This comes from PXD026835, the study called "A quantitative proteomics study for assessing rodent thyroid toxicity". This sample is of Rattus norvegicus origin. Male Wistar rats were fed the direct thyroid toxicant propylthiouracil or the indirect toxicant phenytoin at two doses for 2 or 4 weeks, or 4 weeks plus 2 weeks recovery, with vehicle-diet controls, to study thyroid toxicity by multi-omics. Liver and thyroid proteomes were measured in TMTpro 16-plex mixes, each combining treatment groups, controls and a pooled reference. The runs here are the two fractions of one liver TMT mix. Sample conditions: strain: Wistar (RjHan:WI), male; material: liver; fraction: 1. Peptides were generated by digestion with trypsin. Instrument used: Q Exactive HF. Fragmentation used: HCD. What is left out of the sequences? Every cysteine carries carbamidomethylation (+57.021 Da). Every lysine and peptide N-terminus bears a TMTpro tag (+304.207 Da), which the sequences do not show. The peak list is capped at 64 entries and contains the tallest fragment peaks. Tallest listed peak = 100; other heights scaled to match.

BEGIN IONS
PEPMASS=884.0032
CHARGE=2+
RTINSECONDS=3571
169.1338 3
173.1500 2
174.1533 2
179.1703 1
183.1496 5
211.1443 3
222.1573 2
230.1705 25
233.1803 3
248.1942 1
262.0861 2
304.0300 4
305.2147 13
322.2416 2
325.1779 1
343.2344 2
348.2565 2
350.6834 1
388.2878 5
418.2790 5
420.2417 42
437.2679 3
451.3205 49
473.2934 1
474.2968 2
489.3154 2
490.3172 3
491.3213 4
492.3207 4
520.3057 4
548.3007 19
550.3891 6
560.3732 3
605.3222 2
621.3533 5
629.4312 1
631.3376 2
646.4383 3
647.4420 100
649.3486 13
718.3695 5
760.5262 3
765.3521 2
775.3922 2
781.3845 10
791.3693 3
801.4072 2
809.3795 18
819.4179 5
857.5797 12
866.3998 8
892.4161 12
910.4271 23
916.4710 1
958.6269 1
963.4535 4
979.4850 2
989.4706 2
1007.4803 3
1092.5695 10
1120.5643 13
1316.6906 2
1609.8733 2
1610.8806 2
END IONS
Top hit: DQTCTPIPVK
Confidence: confident
Mass error: +1.4 ppm; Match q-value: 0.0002; Stretches of unproven order: none
Fragment assignments: PI-CO internal (183.1496) | PI internal (211.1443) | TC internal (262.0861) | intact tag (305.2147) | b1 (420.2417) | y1 (451.3205) | a2 (520.3057) | b2 (548.3007) | y2 (550.3891) | a3 (621.3533) | y3-H2O (629.4312) | b3-H2O (631.3376) | y3 (647.4420) | b3 (649.3486) | y4 (760.5262) | a4 (781.3845) | b4-H2O (791.3693) | b4 (809.3795) | y5 (857.5797) | b5-H2O (892.4161) | b5 (910.4271) | y6 (958.6269) | a6 (979.4850) | b6-H2O (989.4706) | b6 (1007.4803) | a7 (1092.5695) | b7 (1120.5643) | b9 (1316.6906)